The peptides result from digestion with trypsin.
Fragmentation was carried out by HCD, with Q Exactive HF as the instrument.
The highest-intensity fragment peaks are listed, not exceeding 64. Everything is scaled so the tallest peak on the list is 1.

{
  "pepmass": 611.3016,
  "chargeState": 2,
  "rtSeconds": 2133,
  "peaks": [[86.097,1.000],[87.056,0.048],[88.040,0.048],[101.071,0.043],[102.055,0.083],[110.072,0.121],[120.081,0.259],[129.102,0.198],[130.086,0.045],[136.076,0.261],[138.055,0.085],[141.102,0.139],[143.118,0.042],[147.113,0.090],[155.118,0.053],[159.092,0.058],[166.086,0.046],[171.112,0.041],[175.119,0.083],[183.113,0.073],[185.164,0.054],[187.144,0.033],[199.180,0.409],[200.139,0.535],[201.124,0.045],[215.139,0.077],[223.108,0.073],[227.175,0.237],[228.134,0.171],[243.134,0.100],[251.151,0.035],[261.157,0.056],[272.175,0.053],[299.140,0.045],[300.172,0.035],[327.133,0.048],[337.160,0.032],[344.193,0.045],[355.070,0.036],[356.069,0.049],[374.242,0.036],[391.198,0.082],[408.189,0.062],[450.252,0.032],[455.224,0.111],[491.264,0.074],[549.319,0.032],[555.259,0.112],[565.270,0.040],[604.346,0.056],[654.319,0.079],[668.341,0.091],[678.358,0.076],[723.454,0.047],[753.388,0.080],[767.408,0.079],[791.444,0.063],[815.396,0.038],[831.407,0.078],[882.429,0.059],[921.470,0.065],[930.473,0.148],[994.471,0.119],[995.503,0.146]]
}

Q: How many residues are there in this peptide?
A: 10 residues.

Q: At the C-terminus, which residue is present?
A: K = lysine.

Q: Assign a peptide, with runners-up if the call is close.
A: NIYYIFGM(ox)GK
Estimated confidence: secure

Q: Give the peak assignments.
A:
y1 147.113
y4 408.189
y5 555.259
y6 668.341
y7 831.407
y8 994.471
b2 228.134
b3 391.198
y1-H2O 129.102
y1-NH3 130.086
y4-CH4SO 344.193
y5-CH4SO 491.264
y6-CH4SO 604.346
y7-CH4SO 767.408
y8-CH4SO 930.473
a1 87.056
a2 200.139
int(YY-CO) 299.140
int(YY) 327.133
imm L/I 86.097
imm F 120.081
imm Y 136.076

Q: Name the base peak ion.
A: m/z: 86.097 | Ion: imm L/I | Description: the immonium ion of leucine or isoleucine

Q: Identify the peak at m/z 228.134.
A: The signal at m/z 228.134 is annotated b2: the first 2 residues (NI), charge 1+.

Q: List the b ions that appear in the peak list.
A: b2 and b3.